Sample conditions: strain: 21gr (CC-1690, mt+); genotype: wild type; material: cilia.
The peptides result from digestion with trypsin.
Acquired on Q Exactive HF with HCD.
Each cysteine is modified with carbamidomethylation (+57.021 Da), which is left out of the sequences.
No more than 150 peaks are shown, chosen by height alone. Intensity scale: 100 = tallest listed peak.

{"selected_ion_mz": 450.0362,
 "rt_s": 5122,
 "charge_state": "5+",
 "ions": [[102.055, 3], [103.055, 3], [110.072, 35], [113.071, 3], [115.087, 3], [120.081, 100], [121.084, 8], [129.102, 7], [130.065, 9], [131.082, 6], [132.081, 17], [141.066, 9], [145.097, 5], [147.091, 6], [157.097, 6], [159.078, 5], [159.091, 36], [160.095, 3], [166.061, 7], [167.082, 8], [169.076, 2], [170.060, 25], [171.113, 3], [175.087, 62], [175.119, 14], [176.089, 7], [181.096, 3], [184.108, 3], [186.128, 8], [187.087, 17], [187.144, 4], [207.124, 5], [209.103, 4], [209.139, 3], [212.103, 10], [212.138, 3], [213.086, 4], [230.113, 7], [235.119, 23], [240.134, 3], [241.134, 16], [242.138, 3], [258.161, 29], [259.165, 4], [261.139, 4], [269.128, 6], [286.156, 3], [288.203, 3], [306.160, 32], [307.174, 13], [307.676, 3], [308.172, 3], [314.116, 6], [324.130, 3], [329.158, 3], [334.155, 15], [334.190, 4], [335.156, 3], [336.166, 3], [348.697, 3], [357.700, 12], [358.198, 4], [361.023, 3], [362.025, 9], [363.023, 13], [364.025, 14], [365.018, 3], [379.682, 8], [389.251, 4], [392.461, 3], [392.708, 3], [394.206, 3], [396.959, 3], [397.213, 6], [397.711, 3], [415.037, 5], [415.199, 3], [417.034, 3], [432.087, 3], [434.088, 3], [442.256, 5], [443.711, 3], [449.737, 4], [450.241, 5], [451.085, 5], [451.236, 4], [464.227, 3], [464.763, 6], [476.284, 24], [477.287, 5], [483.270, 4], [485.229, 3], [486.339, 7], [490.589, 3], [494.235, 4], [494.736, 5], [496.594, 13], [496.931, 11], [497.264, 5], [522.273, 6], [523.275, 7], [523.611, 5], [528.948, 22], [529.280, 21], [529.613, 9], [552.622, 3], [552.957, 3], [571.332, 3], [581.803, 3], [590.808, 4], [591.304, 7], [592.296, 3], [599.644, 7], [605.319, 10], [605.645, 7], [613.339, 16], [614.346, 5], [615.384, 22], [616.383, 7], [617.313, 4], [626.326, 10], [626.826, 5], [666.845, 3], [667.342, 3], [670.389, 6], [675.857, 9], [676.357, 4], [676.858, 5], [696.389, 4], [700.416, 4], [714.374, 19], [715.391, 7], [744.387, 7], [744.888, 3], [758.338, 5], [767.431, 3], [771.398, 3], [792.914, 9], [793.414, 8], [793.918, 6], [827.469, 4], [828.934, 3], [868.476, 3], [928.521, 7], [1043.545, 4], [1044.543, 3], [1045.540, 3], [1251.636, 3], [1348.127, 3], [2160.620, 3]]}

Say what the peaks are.
ion	m/z
imm. H	110.07
imm. F	120.08
imm. F isotope	121.08
internal VG-CO	129.10
internal GT-CO	131.08
internal GT-H2O	141.07
internal VG	157.10
internal GT	159.08
imm. W	159.09
imm. W isotope	160.10
internal VA	171.11
y1	175.12
internal PH-CO	207.12
internal AH	209.10
internal GTA-H2O	212.10
internal GTA	230.11
internal PH	235.12
internal WV-CO	258.16
internal WV-CO isotope	259.17
internal WV	286.16
y2	288.20
a2	306.16
y5²⁺	307.17
y5²⁺ isotope	307.68
internal HVA	308.17
internal AHD	324.13
b2	334.16
internal PHV	334.19
b2 isotope	335.16
y6-H2O²⁺	348.70
y6²⁺	357.70
y6²⁺ isotope	358.20
y3	389.25
y10³⁺	394.21
y8²⁺	464.76
y4	476.28
y4 isotope	477.29
y13³⁺	496.59
y13³⁺ isotope	496.93
y13³⁺ 2nd isotope	497.26
y9²⁺	522.27
y14³⁺	528.95
y14³⁺ isotope	529.28
y14³⁺ 2nd isotope	529.61
y15³⁺	552.62
y15³⁺ isotope	552.96
y10-H2O²⁺	581.80
y10²⁺	590.81
y17³⁺	605.32
y5	613.34
y5 isotope	614.35
y11-H2O²⁺	617.31
y11²⁺	626.33
y11²⁺ isotope	626.83
y12-H2O²⁺	666.85
y12-NH3²⁺	667.34
y12²⁺	675.86
y12²⁺ isotope	676.36
y12²⁺ 2nd isotope	676.86
y6-H2O	696.39
y13²⁺	744.39
y13²⁺ isotope	744.89
y14²⁺	792.91
y14²⁺ isotope	793.41
y14²⁺ 2nd isotope	793.92
y7	827.47
y8	928.52
y9	1043.55
y9 isotope	1044.54
y9 2nd isotope	1045.54
y11	1251.64

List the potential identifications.
FWVGTAPHVAHDTITHSTLR, 0.99

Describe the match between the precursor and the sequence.
That is an error of +2.4 ppm, since the calculated m/z is 450.0351.

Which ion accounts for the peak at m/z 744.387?
m/z 744.387 represents y13²⁺, namely the last 13 residues (HVAHDTITHSTLR), charge 2+.

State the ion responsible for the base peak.
The ion imm. F accounts for m/z 120.081: the immonium ion of phenylalanine.

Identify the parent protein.
Uncharacterized protein (CHLRE_01g015850v5, A8HPK6), residues 224 to 243.